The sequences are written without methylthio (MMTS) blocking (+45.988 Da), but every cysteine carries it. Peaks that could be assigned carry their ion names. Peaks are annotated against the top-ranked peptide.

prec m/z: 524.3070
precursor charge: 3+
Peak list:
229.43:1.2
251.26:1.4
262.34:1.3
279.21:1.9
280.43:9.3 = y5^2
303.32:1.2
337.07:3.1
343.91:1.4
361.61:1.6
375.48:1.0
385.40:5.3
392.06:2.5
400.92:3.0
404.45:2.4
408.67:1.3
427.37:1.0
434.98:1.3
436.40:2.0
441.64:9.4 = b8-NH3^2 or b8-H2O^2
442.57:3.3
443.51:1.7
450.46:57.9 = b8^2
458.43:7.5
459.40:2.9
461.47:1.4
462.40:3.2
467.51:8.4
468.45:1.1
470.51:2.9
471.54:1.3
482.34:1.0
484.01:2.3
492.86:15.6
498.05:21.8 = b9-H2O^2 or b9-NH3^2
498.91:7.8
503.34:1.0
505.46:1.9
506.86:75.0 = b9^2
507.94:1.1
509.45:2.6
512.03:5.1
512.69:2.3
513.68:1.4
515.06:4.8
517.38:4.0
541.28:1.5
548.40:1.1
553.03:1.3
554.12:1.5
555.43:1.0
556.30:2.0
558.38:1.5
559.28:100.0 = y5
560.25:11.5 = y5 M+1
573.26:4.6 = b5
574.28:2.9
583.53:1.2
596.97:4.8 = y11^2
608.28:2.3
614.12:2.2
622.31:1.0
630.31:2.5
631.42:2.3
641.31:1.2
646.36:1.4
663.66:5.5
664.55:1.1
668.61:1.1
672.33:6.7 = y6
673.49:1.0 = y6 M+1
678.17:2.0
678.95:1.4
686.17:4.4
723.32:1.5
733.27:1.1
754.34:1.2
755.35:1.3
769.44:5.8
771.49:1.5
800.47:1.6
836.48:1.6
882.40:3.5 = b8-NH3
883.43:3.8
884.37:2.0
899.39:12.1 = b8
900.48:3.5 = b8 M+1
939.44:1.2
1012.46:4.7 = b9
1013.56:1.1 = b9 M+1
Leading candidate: QIHPPINVLPSLSR [99%]
Modifications: none; Monoisotopic mass: 1569.8991 Da; Precursor error: +0.0 ppm; Backbone bonds with an ion: 4 of 13; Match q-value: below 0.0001; Source protein: Vacuolar proton pump subunit B (BEMITA_LOCUS14145, A0A7S5HG76); Location: 373-386; Organism: Bemisia tabaci; Measured neutral mass: 1569.899 Da

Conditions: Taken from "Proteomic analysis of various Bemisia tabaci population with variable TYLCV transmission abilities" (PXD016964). Taxonomy: Bemisia tabaci. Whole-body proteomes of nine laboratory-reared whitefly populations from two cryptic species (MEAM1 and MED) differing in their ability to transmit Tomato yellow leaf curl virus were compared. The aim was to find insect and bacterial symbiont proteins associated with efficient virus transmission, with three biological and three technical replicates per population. Adults ground in liquid nitrogen, TCA-acetone precipitation, urea solubilisation, DTT reduction, MMTS blocking, trypsin digestion, SPE desalting; nanoLC C18 on LTQ Orbitrap Velos, top-10 DDA, triplicate injections with blanks. For digestion, trypsin was used. The experiment used LTQ Orbitrap Velos as its mass spectrometer. MS2 resolution: low (0.5 m/z tolerance).